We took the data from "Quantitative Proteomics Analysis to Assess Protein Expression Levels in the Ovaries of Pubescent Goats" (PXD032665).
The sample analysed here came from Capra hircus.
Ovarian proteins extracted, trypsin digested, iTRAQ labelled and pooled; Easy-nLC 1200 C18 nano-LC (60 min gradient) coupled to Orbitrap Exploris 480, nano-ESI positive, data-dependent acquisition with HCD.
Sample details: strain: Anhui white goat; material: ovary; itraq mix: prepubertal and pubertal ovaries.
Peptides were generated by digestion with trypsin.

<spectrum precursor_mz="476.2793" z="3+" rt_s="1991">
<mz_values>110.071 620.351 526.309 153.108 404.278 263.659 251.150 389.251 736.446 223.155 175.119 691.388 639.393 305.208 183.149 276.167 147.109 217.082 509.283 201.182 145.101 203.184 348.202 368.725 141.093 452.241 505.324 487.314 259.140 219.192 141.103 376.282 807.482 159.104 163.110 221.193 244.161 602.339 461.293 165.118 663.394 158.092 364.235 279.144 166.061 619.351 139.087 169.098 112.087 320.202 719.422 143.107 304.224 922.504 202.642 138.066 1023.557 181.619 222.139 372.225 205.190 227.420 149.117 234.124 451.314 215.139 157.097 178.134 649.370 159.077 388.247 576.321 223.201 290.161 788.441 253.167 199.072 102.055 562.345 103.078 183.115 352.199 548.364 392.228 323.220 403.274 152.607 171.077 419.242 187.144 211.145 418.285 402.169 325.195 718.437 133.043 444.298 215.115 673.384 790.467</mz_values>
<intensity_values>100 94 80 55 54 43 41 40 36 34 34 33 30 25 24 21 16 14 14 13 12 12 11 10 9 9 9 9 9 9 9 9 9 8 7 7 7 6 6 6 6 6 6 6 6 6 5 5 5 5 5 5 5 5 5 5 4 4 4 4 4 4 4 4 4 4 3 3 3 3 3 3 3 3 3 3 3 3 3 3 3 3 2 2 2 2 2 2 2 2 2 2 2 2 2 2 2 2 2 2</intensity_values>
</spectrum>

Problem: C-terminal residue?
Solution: Arginine, R.

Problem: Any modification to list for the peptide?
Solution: The answer is yes: an iTRAQ 8-plex tag on the N-terminus.

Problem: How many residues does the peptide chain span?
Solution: Peptide length = 10 residues.

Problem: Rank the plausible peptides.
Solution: (itraq8)-VTDAPIHITR
Reliability: secure, 99%
Also possible: n/a

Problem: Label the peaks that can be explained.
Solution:
y1 +R 175.119
y2 +T 276.167
y3 +I 389.251
y4 +H 526.309
y4^2 263.659
y5 +I 639.393
y5^2 320.202
y6 +P 736.446
y6^2 368.725
y7 +A 807.482
y8 +D 922.504
y9 +T 1023.557
b1 +(itraq8)-V 404.278
b2 +T 505.324
b3 +D 620.351
b4 +A 691.388
b5 +P 788.441
y1-NH3 158.092
y2-NH3 259.140
y3-NH3 372.225
y4-NH3 509.283
y6-H2O 718.437
y6-NH3 719.422
y7-NH3 790.467
b2-H2O 487.314
b3-H2O 602.339
b4-H2O 673.384
a1 376.282
a4 663.394
AP-CO internal 141.103
AP internal 169.098
PI-CO internal 183.149
IT-CO internal 187.144
TD-H2O internal 199.072
PI internal 211.145
IT internal 215.139
TD internal 217.082
IH-CO internal 223.155
IH internal 251.150
PIH internal 348.202
HIT internal 352.199
IHI internal 364.235
APIH internal 419.242
H immonium 110.071
R-NH3 immonium 112.087

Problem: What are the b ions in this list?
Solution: b1, b2, b3, b4 and b5.

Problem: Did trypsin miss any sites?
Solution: No, none.

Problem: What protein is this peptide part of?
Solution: CDKN2A interacting protein (CDKN2AIP, A0A452FHG4), residues 109 to 118.